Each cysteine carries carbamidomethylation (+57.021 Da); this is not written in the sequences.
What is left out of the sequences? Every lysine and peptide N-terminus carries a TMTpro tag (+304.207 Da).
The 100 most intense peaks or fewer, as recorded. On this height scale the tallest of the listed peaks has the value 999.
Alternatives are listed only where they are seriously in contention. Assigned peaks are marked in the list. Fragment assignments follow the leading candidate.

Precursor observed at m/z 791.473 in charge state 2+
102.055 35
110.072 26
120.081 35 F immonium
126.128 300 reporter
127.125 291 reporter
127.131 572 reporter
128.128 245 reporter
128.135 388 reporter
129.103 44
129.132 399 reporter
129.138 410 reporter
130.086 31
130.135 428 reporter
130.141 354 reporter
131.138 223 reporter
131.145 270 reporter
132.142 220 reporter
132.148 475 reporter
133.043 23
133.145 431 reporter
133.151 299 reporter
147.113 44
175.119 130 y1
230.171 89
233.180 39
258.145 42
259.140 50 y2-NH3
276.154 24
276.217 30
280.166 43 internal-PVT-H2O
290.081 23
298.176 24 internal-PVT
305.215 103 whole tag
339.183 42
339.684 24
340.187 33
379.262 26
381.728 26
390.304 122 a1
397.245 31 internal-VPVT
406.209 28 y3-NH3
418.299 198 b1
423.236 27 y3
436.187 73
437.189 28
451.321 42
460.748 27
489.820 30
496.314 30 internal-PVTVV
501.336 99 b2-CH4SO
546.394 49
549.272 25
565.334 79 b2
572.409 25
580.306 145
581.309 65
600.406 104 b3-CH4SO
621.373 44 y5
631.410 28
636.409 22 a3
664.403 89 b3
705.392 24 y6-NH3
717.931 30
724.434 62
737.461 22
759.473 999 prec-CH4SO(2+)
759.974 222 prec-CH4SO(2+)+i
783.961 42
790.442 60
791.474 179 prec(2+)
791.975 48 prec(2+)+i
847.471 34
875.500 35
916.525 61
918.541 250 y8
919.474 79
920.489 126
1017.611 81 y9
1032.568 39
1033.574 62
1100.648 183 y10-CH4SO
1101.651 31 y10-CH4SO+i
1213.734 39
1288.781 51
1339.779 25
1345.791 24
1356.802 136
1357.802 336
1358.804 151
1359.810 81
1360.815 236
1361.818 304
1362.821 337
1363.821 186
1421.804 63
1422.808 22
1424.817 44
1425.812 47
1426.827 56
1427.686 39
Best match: LM[Oxidation]VPVTVVFTR
Assignment confidence: high, 99%
Modifications: oxidation on M2
Chemical formula: C67[13C]7H125N15[15N]2O18S
Cleavages seen: 6 of 10
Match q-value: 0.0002
Taxon: Homo sapiens
Order not fixed by the main ion series: P4-T6, F9-T10

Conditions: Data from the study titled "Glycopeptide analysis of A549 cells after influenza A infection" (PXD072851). For digestion, trypsin was used. For these spectra the fragmentation method was HCD.